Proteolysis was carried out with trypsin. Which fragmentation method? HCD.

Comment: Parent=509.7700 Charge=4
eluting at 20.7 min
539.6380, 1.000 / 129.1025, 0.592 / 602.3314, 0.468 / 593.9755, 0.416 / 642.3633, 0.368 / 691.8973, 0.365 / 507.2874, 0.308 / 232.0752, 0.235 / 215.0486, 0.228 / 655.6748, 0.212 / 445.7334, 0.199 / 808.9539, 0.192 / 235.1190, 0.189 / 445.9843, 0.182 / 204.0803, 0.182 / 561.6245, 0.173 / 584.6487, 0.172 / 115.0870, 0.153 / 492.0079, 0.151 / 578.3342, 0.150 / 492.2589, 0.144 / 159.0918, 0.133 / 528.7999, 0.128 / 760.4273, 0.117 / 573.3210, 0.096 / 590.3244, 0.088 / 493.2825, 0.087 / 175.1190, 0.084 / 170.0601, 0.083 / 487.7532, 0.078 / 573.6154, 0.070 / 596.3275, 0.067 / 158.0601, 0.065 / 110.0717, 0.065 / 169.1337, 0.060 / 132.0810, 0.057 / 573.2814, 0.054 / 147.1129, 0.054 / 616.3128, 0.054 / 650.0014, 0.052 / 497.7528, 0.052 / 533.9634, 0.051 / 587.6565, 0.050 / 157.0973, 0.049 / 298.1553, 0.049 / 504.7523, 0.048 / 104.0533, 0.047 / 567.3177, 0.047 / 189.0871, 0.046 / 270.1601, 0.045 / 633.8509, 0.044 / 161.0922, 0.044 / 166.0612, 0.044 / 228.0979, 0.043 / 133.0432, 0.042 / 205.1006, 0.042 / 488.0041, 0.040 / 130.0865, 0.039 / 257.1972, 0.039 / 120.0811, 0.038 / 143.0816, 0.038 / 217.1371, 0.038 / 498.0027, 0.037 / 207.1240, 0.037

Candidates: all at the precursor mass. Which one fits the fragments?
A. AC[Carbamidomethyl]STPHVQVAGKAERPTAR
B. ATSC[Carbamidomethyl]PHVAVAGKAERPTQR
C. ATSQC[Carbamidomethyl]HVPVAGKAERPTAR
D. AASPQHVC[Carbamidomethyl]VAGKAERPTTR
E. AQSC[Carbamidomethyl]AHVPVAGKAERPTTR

(A)
The number of matched b and y ions is 14 for A, 9 for B, 5 for C, 3 for D and 2 for E.

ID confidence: 90%
Interpreted peaks:
110.0717: Imm-H
133.0432: Imm-C(cam)
161.0922: internal ST-CO
175.1190: y1
189.0871: internal ST
204.0803: a2
207.1240: internal PH-CO
232.0752: b2
235.1190: internal PH
492.0079: y18 4+
492.2589: y18 4+ iso1
493.2825: y9 2+
507.2874: y14 3+
528.7999: y10 2+
539.6380: y15 3+
573.3210: y16 3+
578.3342: y11 2+
602.3314: y17 3+
633.8509: y12-NH3 2+
642.3633: y12 2+
655.6748: y18 3+
691.8973: y13 2+
760.4273: y14 2+
808.9539: y15 2+